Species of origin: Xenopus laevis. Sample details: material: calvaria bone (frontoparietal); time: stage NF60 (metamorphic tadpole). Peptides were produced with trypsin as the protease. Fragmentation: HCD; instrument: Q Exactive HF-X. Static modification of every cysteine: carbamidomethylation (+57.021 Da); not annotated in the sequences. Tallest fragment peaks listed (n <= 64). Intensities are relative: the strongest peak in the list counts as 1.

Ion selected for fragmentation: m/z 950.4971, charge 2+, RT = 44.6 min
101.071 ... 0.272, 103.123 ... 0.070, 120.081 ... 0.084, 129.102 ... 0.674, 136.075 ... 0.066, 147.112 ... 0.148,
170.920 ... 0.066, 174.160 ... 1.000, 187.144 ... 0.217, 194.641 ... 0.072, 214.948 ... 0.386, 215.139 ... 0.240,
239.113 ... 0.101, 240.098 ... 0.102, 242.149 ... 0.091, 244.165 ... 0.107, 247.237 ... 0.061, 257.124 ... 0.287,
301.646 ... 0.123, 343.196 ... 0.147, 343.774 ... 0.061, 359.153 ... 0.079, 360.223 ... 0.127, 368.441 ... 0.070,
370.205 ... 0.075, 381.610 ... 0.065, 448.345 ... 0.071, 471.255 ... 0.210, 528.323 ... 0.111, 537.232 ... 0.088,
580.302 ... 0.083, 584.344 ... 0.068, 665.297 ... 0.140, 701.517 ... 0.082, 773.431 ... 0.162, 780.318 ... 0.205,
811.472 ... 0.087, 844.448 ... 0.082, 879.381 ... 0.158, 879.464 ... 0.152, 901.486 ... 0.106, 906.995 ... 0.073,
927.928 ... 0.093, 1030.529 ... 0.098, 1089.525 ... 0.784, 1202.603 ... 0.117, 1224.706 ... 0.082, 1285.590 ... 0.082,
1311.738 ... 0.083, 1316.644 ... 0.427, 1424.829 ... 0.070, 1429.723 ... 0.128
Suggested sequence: TLQQINLPIVDQETCK [99%]
Mods: only the fixed ones
Chemical formula: C81H138N22O28S
Calculated monoisotopic mass: 1898.9772 Da
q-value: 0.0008
Source protein: Prothrombin (f2.S, Q6DFJ5)
Protein positions: 506-521
Taxon: Xenopus laevis
Precursor neutral mass: 1898.980 Da
Order not shown by the fragments: T1-L2, P8-I9, E13-C15
Ions assigned:
147.112,y1
537.232,y4
665.297,y5
780.318,y6
879.381,y7
1089.525,y9
1202.603,y10
1316.644,y11
1429.723,y12
215.139,b2
343.196,b3
471.255,b4
584.344,b5
811.472,b7
129.102,y1-H2O
187.144,a2
359.153,QET internal
370.205,LQQ internal
101.071,imm(Q)